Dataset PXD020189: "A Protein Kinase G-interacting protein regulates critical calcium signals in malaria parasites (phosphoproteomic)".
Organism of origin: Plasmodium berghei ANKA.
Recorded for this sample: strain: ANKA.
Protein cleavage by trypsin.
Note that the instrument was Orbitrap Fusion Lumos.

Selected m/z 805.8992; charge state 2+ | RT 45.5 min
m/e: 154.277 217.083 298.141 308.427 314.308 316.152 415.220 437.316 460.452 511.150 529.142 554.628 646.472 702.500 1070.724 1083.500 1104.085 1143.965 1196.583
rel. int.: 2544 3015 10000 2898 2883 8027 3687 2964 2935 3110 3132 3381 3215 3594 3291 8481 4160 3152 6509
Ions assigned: 217.083 is int(SE) | 298.141 is b3-H2O | 316.152 is b3 | 415.220 is b4 | 1083.500 is y9 | 1196.583 is y10
Proposed peptide: VSEVINSEQTEFTK
Certainty: low, 60%